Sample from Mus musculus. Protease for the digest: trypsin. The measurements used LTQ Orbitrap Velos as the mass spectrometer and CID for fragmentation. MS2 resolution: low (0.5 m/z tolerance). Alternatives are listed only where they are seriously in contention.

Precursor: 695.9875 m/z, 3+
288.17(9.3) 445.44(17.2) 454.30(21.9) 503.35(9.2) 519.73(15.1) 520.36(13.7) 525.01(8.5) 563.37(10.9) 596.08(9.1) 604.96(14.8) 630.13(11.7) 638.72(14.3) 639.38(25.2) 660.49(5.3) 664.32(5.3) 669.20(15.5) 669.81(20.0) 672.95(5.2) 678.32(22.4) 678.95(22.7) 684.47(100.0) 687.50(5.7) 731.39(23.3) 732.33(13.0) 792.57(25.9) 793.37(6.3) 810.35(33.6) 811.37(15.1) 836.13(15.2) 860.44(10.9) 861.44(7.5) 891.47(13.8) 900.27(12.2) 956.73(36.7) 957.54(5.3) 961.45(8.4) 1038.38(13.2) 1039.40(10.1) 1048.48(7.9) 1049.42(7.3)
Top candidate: [TMT6plex]-SGSM[Oxidation]DSPMSTENNSQLR 0.90
Elemental formula: C78[13C]4H137N24[15N]O34S2
Intensity explained: 52%
Bonds covered: 9 of 16
Precursor neutral mass: 2084.941 Da
Residues whose order the peaks leave open: S1-S6, P7-M8
Identified fragments: 956.73 b16++ | 810.35 b6+ | 792.57 b13++ | 731.39 y6+ | 678.32 b11++ | 836.13 b14++ | 811.37 b6+ isotope | 519.73 b8++ | 604.96 b10-H2O++ | 638.72 y11++ | 1038.38 b8+ | 732.33 y6+ isotope | 900.27 b15++ | 563.37 b9++ | 860.44 y7+ | 1039.40 b8+ isotope | 288.17 y2+ | 503.35 y4+ | 525.01 y9++ | 961.45 y8+ | 1048.48 y9+ | 861.44 y7+ isotope